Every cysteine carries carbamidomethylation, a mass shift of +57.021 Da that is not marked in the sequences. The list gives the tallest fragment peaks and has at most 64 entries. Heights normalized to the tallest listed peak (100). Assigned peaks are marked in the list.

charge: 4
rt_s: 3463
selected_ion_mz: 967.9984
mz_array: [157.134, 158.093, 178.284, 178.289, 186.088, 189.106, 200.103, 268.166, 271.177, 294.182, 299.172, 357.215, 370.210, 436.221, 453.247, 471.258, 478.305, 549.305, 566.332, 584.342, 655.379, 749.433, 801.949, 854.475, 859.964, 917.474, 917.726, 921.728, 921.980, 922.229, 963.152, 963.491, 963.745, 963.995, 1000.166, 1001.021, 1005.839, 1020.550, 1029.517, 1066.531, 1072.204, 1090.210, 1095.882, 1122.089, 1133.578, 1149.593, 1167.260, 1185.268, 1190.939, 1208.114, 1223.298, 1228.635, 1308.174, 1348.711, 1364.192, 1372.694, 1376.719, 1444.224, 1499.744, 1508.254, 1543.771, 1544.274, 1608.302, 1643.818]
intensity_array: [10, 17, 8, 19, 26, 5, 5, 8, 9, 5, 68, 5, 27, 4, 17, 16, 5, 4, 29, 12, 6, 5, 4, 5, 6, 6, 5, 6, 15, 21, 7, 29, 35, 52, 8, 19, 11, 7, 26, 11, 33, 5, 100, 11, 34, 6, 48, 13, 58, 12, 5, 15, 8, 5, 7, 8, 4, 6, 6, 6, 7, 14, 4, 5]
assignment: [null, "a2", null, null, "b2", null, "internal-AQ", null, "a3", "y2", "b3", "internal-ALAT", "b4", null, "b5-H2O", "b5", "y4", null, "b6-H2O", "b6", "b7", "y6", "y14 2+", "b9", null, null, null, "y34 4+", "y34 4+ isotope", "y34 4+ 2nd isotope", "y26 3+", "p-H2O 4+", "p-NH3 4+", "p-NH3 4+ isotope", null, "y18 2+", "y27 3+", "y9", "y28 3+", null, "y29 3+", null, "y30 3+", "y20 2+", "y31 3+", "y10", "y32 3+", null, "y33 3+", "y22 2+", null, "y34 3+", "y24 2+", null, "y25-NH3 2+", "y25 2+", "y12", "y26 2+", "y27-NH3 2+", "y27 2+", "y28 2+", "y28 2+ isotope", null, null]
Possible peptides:
1) NALATIAQAQE(+14.02)ESLGDNKPADDLLNLEGVDRDLAFK, likely
2) NALATIAQAQEE(+14.02)SLGDNKPADDLLNLEGVDRDLAFK, unlikely
Same sequence; the site is what is uncertain.
Protein's organism: Escherichia coli

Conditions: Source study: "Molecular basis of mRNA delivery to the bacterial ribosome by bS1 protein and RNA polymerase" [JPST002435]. This one is from Escherichia coli. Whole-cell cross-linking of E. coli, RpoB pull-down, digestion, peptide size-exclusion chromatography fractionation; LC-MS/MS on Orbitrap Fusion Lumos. Sample conditions: fraction: peptide SEC fraction 6. The digest was prepared with trypsin. Spectra were recorded on Orbitrap Fusion Lumos using HCD fragmentation.